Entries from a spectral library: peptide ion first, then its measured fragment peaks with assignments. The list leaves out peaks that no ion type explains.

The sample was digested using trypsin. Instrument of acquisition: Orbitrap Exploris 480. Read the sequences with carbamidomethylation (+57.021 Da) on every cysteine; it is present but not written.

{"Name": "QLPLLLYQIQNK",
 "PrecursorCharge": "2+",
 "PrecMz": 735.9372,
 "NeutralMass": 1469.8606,
 "msms": [[129.102, 113, "y1-H2O"], [136.076, 67, "imm(Y)"], [183.149, 231, "internal LP-CO"], [211.144, 233, "internal LP"], [214.155, 524, "a2"], [224.140, 124, "b2-H2O"], [242.150, 132, "b2"], [261.156, 80, "y2"], [292.129, 67, "internal YQ"], [322.176, 128, "b3-NH3"], [324.228, 226, "internal LPL"], [372.187, 78, "y3-NH3"], [389.214, 86, "y3"], [405.213, 93, "internal LYQ"], [435.260, 119, "b4-NH3"], [437.312, 103, "internal LPLL"], [502.299, 158, "y4"], [518.297, 62, "internal LLYQ"], [548.344, 71, "b5-NH3"], [600.376, 60, "internal PLLLY"], [613.330, 55, "y5-NH3"], [630.357, 114, "y5"], [728.435, 161, "internal PLLLYQ"], [776.393, 46, "y6-NH3"], [793.419, 450, "y6"], [841.518, 122, "b7"], [906.504, 456, "y7"], [1019.589, 451, "y8"], [1132.671, 148, "y9"], [1212.699, 76, "y10-NH3"], [1229.725, 999, "y10"]]}
Confidence: 0.99